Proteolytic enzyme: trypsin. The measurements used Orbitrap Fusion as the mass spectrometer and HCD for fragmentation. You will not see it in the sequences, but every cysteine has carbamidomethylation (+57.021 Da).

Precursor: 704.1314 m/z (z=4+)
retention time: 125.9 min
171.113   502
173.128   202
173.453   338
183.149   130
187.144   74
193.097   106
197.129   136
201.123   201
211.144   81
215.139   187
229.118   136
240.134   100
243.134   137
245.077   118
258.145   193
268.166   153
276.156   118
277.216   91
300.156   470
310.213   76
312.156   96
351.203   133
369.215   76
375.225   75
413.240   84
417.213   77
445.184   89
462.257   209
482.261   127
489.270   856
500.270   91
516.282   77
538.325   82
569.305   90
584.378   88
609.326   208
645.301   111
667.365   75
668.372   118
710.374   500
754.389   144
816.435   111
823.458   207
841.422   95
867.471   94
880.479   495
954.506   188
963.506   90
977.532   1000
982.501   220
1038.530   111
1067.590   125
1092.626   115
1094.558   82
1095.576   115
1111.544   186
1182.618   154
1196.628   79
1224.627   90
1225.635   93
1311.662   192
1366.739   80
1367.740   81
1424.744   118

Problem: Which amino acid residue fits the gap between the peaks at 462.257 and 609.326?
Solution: Between the peaks lies a gap of 147.069, matching phenylalanine (F), for which the residue mass is 147.068.

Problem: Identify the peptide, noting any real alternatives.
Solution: {"GLEISLGYSHPVIIDEIPGITFSVEK": "99%"}

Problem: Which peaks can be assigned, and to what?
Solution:
171.113  b2
173.128  internal-IS-CO
183.149  internal-IP-CO
187.144  internal-IT-CO
197.129  internal-PV
201.123  internal-IS
211.144  internal-IP
215.139  internal-IT
229.118  internal-ID
243.134  internal-LE
245.077  internal-DE
258.145  y2-H2O
268.166  internal-IPG
276.156  y2
300.156  b3
310.213  internal-PVI
369.215  internal-PGIT
375.225  y3
413.240  b4
445.184  internal-GYSH
462.257  y4
482.261  b5-H2O
489.270  y9++
500.270  b5
516.282  internal-PGITF
538.325  internal-PVIID
609.326  y5
667.365  internal-PVIIDE
710.374  y6
823.458  y7
880.479  y8
977.532  y9
1366.739  b13
1367.740  b13 13C